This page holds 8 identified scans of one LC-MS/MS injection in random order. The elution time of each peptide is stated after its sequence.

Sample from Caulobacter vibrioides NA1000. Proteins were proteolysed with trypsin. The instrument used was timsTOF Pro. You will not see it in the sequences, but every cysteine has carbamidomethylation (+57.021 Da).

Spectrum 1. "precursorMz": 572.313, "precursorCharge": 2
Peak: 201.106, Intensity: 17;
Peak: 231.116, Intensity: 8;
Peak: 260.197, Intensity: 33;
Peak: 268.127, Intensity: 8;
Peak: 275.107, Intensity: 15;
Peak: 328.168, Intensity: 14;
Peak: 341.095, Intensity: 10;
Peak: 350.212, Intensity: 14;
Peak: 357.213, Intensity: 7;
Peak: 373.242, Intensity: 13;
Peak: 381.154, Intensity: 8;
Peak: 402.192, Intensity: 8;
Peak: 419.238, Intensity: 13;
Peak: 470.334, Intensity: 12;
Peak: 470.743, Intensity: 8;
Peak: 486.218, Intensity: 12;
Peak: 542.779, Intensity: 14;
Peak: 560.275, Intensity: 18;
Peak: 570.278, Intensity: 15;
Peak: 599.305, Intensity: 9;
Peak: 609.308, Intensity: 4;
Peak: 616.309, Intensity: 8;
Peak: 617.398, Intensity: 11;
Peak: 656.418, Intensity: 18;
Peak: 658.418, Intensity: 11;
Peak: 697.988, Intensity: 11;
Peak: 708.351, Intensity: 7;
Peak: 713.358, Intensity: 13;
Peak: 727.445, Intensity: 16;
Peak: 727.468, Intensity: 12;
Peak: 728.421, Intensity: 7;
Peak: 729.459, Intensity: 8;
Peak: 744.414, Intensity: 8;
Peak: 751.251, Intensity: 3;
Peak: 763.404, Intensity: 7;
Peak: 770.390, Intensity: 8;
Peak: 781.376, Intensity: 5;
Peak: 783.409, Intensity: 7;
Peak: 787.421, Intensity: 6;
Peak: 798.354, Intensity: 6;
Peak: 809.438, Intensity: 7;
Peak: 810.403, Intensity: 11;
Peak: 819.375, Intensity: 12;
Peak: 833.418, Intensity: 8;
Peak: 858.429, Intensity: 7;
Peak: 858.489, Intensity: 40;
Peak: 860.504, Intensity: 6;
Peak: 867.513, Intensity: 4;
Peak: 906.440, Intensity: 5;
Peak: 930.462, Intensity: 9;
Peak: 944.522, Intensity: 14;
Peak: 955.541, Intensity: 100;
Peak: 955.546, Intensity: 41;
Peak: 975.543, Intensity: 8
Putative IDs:
1. STPMAWPLIK	confident, 99%
Fragment assignments:
m/z 260.197: y2+
m/z 470.334: y4+
m/z 656.418: y5+
m/z 727.445: y6+
m/z 858.489: y7+
m/z 955.541: y8+
m/z 268.127: b3-H2O+
m/z 486.218: internal-PMAW
Retention time: 44.5 min

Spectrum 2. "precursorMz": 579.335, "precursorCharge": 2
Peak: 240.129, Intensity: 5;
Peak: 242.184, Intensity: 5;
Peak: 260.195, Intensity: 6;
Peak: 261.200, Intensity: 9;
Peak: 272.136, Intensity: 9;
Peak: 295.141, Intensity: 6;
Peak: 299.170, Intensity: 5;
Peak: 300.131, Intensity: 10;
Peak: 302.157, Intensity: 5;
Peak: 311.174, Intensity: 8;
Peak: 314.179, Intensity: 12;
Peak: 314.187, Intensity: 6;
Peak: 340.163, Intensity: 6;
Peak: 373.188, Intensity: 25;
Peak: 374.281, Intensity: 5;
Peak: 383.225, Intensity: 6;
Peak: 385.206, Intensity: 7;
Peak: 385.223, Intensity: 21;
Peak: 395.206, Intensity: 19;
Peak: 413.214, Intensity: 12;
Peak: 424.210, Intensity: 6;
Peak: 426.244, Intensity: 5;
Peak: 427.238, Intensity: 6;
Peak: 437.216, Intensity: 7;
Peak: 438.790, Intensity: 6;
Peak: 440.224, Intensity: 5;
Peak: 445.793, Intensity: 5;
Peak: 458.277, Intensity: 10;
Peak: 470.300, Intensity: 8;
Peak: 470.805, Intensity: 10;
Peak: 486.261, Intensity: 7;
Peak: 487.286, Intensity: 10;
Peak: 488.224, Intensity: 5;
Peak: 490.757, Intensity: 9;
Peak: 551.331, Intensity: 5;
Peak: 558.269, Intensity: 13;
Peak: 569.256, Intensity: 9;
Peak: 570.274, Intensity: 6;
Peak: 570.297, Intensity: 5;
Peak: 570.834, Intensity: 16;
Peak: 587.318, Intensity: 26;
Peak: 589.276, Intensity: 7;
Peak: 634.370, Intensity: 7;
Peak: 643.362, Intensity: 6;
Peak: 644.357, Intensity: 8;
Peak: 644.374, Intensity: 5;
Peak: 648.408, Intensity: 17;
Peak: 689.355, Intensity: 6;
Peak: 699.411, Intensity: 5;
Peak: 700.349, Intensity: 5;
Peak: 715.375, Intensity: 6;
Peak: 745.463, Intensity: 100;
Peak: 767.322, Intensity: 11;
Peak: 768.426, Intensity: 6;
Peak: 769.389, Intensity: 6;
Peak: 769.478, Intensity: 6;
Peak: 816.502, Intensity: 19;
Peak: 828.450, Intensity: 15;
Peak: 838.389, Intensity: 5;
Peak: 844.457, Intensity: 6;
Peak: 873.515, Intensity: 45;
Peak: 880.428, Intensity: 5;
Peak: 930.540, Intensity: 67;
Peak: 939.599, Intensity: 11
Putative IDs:
1. GGLGGAPFQILK	confident, 99%
Fragment assignments:
m/z 260.195: y2+
m/z 648.408: y5+
m/z 745.463: y6+
m/z 816.502: y7+
m/z 873.515: y8+
m/z 930.540: y9+
m/z 413.214: b6+
m/z 242.184: y2-H2O+
m/z 395.206: b6-H2O+
m/z 299.170: internal-LGGA
m/z 373.188: internal-PFQ
Retention time: 43.4 min

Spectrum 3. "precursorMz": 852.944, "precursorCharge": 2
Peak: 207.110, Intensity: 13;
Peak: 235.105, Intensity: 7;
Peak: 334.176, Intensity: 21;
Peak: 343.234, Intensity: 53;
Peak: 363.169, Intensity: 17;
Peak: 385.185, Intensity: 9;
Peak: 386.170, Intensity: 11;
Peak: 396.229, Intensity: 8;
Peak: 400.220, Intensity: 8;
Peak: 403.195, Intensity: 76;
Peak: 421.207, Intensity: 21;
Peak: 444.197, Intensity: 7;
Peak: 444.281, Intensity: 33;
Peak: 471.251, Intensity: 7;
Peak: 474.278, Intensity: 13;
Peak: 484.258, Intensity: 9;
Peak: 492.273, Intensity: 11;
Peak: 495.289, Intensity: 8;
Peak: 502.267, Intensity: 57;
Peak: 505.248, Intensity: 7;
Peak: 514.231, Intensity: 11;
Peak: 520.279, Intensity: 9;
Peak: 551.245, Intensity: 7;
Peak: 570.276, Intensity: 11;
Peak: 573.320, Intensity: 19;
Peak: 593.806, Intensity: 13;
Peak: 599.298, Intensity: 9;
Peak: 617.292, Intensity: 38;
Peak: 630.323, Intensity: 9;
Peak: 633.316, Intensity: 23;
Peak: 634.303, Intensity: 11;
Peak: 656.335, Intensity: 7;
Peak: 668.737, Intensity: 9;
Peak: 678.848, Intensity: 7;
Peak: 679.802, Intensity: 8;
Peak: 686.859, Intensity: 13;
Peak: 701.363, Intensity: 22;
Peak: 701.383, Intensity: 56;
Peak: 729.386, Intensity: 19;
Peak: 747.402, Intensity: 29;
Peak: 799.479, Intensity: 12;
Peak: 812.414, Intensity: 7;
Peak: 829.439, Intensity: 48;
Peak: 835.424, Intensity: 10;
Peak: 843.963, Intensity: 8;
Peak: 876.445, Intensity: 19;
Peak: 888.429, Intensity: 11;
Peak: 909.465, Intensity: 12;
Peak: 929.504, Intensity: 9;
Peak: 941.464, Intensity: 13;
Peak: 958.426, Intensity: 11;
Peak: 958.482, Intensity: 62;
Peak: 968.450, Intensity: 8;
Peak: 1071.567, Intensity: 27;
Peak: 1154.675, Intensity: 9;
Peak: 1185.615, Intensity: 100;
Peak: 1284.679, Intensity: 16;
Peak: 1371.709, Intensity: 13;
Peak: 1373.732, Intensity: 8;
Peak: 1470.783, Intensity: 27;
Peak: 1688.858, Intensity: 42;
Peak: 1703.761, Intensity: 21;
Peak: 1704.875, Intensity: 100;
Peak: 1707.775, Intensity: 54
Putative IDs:
1. SFVSVNIEQGAETPVK	confident, 99%
Fragment assignments:
m/z 343.234: y3+
m/z 444.281: y4+
m/z 573.320: y5+
m/z 701.383: y7+
m/z 829.439: y8+
m/z 958.482: y9+
m/z 1071.567: y10+
m/z 1185.615: y11+
m/z 1284.679: y12+
m/z 1371.709: y13+
m/z 1470.783: y14+
m/z 235.105: b2+
m/z 334.176: b3+
m/z 421.207: b4+
m/z 520.279: b5+
m/z 747.402: b7+
m/z 876.445: b8+
m/z 812.414: y8-NH3+
m/z 941.464: y9-NH3+
m/z 403.195: b4-H2O+
m/z 502.267: b5-H2O+
m/z 617.292: b6-NH3+
m/z 729.386: b7-H2O+
m/z 207.110: a2+
m/z 1704.875: precursor+
m/z 400.220: internal-VSVN
Retention time: 36.4 min

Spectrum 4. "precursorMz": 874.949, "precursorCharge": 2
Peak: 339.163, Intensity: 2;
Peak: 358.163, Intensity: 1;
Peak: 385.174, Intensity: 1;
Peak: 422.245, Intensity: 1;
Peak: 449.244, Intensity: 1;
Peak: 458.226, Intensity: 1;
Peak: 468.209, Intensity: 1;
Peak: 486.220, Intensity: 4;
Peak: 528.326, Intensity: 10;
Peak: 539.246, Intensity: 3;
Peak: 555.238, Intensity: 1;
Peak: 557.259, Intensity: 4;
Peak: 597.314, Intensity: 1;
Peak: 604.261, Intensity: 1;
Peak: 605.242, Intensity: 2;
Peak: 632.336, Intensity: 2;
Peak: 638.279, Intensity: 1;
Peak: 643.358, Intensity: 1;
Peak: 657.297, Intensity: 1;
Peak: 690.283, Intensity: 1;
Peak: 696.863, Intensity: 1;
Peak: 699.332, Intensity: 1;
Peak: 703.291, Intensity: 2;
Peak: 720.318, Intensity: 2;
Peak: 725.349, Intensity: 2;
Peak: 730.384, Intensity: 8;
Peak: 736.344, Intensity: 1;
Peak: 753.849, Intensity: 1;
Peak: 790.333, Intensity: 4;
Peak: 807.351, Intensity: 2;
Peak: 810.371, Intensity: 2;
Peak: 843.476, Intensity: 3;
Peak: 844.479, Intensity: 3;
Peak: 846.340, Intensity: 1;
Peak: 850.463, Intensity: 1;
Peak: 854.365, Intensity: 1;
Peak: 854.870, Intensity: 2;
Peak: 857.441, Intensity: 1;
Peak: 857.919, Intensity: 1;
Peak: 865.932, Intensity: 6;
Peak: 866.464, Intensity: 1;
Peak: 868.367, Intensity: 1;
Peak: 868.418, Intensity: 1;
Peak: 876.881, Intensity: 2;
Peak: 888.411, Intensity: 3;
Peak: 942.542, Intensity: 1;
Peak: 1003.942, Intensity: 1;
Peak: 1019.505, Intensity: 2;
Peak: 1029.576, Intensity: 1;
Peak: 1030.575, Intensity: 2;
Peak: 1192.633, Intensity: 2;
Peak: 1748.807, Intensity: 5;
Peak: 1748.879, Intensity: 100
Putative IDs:
1. EINEAYSVLSDPQKR	confident, 99%
Fragment assignments:
m/z 528.326: y4+
m/z 643.358: y5+
m/z 730.384: y6+
m/z 843.476: y7+
m/z 422.245: y7++
m/z 942.542: y8+
m/z 1029.576: y9+
m/z 1192.633: y10+
m/z 632.336: y11++
m/z 696.863: y12++
m/z 486.220: b4+
m/z 557.259: b5+
m/z 720.318: b6+
m/z 807.351: b7+
m/z 1019.505: b9+
m/z 339.163: b3-H2O+
m/z 468.209: b4-H2O+
m/z 539.246: b5-H2O+
m/z 703.291: b6-NH3+
m/z 790.333: b7-NH3+
m/z 888.411: b8-H2O+
m/z 458.226: a4+
m/z 865.932: precursor-H2O++
m/z 1748.879: precursor+
Retention time: 29.1 min

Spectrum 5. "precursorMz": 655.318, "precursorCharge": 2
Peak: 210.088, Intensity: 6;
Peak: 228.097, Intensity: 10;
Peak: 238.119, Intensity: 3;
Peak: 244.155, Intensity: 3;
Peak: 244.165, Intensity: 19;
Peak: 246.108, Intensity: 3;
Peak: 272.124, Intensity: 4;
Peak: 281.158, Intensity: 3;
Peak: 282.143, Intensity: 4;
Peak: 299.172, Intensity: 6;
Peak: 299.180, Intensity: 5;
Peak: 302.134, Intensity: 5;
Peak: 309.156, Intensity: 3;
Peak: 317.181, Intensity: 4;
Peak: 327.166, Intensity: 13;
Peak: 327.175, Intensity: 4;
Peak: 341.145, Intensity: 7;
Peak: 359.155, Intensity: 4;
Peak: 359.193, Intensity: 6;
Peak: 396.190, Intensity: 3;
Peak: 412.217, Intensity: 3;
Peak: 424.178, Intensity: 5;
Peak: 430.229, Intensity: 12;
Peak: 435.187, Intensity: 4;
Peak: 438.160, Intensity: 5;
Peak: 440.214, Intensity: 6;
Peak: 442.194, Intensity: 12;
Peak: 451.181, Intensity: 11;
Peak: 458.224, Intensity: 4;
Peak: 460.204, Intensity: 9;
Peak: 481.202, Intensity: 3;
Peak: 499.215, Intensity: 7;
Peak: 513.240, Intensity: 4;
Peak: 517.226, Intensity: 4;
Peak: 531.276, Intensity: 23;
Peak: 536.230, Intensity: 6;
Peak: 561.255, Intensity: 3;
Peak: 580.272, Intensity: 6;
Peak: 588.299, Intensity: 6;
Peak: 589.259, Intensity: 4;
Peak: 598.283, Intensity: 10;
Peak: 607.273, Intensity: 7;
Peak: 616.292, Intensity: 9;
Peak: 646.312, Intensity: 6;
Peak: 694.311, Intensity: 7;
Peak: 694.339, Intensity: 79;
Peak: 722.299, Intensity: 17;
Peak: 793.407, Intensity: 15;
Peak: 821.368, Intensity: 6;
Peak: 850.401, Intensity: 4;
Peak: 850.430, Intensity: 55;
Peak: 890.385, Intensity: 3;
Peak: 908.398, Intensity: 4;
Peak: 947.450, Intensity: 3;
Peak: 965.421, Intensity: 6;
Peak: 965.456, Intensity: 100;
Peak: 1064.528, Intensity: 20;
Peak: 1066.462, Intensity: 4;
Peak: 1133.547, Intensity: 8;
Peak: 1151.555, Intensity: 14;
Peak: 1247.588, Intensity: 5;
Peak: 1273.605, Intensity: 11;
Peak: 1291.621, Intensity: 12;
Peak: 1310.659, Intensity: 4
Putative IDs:
1. GTSVDGVYTADPK	confident, 99%
Fragment assignments:
m/z 244.165: y2+
m/z 359.193: y3+
m/z 430.229: y4+
m/z 531.276: y5+
m/z 694.339: y6+
m/z 793.407: y7+
m/z 850.430: y8+
m/z 965.456: y9+
m/z 1064.528: y10+
m/z 1151.555: y11+
m/z 246.108: b3+
m/z 460.204: b5+
m/z 517.226: b6+
m/z 616.292: b7+
m/z 1066.462: b11+
m/z 412.217: y4-H2O+
m/z 947.450: y9-H2O+
m/z 1133.547: y11-H2O+
m/z 228.097: b3-H2O+
m/z 327.166: b4-H2O+
m/z 442.194: b5-H2O+
m/z 499.215: b6-H2O+
m/z 598.283: b7-H2O+
m/z 588.299: a7+
m/z 646.312: precursor-H2O++
m/z 272.124: internal-VDG
m/z 302.134: internal-SVD
m/z 359.155: internal-SVDG
m/z 435.187: internal-DGVY
m/z 451.181: internal-YTAD
Retention time: 20.7 min

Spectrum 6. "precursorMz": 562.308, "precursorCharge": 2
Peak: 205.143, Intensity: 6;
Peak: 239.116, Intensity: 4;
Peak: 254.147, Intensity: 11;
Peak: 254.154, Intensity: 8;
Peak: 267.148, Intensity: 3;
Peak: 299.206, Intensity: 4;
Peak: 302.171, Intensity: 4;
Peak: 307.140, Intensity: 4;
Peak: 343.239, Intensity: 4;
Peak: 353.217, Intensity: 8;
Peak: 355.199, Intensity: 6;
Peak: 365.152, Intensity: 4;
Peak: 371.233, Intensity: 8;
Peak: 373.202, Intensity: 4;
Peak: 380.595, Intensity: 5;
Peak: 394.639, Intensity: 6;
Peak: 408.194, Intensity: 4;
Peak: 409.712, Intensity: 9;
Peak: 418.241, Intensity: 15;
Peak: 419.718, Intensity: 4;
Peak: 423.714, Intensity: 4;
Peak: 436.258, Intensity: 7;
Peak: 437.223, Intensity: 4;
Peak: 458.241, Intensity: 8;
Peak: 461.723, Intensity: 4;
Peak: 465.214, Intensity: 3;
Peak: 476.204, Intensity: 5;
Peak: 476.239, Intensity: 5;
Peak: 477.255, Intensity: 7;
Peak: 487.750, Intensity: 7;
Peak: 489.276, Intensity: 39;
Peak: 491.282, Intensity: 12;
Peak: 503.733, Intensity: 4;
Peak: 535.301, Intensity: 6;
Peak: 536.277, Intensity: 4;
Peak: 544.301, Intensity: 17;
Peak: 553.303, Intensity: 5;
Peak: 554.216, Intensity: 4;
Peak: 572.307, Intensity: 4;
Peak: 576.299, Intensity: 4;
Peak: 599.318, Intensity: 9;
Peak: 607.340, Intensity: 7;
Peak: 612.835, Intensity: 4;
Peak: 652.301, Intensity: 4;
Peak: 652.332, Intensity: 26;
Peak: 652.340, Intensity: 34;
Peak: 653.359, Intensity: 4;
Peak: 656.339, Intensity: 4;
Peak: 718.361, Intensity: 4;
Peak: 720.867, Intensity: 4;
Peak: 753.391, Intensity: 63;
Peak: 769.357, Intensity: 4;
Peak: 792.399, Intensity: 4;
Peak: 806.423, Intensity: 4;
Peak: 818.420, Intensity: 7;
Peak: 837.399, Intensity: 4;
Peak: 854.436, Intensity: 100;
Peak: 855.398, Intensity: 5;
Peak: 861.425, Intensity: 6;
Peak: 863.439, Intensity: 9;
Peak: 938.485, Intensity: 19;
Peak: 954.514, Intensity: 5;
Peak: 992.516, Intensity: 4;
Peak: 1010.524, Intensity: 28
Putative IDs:
1. LGVTTYAATAR	confident, 99%
Fragment assignments:
m/z 418.241: y4+
m/z 489.276: y5+
m/z 652.340: y6+
m/z 753.391: y7+
m/z 854.436: y8+
m/z 477.255: y9++
m/z 1010.524: y10+
m/z 992.516: y10-H2O+
m/z 353.217: b4-H2O+
m/z 553.303: precursor-H2O++
m/z 302.171: internal-VTT
Retention time: 24.1 min

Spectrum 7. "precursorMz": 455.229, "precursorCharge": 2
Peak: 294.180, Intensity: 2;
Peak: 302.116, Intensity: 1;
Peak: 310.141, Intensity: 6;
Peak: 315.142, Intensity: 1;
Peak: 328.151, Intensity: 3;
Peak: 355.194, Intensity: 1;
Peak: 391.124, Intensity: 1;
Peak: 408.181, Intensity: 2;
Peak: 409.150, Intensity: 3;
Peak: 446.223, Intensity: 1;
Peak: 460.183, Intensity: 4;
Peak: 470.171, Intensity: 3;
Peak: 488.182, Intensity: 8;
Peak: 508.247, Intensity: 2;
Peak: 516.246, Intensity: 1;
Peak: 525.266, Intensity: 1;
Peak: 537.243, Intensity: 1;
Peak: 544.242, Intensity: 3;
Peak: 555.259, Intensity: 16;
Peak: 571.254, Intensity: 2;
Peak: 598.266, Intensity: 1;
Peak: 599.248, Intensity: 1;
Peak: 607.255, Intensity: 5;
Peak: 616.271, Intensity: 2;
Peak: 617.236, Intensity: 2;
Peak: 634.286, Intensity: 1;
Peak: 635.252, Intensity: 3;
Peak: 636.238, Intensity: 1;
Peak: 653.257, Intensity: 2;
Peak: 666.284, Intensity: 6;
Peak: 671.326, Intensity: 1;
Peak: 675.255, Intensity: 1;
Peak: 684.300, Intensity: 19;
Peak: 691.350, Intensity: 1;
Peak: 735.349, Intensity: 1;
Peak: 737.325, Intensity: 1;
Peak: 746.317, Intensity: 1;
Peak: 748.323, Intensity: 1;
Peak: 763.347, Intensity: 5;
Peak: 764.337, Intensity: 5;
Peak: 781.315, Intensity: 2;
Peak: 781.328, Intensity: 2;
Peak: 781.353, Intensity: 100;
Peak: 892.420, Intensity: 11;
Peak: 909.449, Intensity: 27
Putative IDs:
1. KPETCFK	confident, 99%
Fragment assignments:
m/z 294.180: y2+
m/z 555.259: y4+
m/z 684.300: y5+
m/z 781.353: y6+
m/z 355.194: b3+
m/z 616.271: b5+
m/z 763.347: b6+
m/z 537.243: y4-H2O+
m/z 666.284: y5-H2O+
m/z 598.266: b5-H2O+
m/z 599.248: b5-NH3+
m/z 746.317: b6-NH3+
m/z 735.349: a6+
m/z 446.223: precursor-H2O++
m/z 909.449: precursor+
m/z 310.141: internal-PET-H2O
m/z 328.151: internal-PET
m/z 391.124: internal-ETC
m/z 409.150: internal-TCF
m/z 488.182: internal-PETC
m/z 635.252: internal-PETCF
Retention time: 9.7 min

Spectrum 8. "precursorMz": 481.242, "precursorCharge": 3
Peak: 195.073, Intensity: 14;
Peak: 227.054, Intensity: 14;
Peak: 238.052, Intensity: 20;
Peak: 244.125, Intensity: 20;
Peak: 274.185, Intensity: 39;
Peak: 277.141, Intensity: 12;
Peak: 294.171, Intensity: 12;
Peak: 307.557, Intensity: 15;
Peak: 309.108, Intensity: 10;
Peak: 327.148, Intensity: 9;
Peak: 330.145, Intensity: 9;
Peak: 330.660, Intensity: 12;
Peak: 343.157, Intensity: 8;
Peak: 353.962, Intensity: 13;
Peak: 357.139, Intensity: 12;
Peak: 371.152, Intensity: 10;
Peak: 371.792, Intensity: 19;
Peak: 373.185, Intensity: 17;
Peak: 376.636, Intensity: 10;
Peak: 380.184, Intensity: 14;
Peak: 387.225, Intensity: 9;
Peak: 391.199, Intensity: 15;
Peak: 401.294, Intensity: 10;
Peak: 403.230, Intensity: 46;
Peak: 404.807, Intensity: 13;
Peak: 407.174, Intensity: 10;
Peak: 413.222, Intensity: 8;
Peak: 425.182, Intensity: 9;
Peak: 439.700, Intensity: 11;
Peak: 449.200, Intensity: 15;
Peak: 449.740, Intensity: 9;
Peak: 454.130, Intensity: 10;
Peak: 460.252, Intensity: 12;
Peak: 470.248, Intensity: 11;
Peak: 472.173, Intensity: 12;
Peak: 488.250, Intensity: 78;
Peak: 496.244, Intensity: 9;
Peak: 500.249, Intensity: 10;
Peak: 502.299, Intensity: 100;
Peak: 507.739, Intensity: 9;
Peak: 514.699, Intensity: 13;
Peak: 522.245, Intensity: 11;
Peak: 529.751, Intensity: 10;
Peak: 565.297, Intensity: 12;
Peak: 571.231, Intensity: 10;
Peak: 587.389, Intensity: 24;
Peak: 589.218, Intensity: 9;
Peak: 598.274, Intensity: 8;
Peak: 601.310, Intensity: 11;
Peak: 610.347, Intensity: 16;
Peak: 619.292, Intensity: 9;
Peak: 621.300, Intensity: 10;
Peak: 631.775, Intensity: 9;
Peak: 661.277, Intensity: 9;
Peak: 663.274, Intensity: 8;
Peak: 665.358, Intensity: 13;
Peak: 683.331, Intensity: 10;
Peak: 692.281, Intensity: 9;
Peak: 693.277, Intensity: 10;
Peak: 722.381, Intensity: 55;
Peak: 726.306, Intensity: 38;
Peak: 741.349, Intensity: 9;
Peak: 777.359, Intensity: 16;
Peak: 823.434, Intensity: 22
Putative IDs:
1. KDFPMTGYVEVR	confident, 99%
Fragment assignments:
m/z 274.185: y2+
m/z 403.230: y3+
m/z 502.299: y4+
m/z 665.358: y5+
m/z 722.381: y6+
m/z 823.434: y7+
m/z 244.125: b2+
m/z 391.199: b3+
m/z 488.250: b4+
m/z 619.292: b5+
m/z 777.359: b7+
m/z 373.185: b3-H2O+
m/z 380.184: b7-H2O++
m/z 460.252: a4+
m/z 449.200: internal-GYVE
Retention time: 32.2 min